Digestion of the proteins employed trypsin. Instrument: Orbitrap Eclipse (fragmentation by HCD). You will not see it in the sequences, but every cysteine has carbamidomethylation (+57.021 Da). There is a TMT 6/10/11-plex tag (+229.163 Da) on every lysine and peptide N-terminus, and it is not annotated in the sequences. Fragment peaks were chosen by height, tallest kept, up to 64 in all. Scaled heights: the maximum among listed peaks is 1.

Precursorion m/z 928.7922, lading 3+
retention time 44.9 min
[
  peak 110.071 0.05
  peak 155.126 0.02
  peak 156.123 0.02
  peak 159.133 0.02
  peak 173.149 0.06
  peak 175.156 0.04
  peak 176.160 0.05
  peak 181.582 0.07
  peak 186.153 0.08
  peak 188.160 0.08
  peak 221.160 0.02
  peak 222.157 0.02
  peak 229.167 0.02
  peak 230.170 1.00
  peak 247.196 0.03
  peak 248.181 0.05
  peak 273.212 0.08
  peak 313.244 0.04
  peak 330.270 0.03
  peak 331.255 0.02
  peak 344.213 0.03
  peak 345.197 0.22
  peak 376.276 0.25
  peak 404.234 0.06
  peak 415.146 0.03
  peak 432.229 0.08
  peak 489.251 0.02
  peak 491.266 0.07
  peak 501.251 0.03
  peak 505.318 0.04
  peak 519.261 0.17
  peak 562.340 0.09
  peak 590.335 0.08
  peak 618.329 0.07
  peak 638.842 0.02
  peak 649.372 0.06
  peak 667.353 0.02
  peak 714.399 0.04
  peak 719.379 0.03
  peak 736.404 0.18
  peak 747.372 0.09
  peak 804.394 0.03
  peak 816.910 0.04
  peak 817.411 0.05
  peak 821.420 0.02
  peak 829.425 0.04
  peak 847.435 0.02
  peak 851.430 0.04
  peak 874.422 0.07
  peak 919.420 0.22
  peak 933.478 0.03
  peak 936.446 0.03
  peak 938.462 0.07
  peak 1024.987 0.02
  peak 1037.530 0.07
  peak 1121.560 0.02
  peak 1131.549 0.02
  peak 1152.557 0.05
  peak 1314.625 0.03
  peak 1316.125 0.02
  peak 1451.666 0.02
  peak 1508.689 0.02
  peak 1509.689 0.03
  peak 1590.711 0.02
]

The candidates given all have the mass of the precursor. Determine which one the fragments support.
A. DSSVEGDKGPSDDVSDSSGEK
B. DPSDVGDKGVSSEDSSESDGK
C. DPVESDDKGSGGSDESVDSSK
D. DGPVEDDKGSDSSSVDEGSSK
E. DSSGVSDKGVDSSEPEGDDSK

Answer: A
Number of matched b and y ions: 24 for A, 4 for B, 2 for C, 8 for D and 4 for E.

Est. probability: 99%
Identified fragments:
- y1, 376.276
- y2, 505.318
- y3, 562.340
- y4, 649.372
- y5, 736.404
- y6, 851.430
- y7, 938.462
- y8, 1037.530
- y9, 1152.557
- y12, 1451.666
- y13, 1508.689
- y14^2, 933.478
- b1, 345.197
- b2, 432.229
- b3, 519.261
- b4, 618.329
- b5, 747.372
- b6, 804.394
- b7, 919.420
- b8^2, 638.842
- b9^2, 667.353
- b12^2, 816.910
- b13^2, 874.422
- b16^2, 1024.987
- y5-17, 719.379
- b3-18, 501.251
- a2, 404.234
- a3, 491.266
- a4, 590.335
- internal PSDD, 415.146
- intact tag, 230.170
- b12^2 M+1, 817.411
- y13 M+1, 1509.689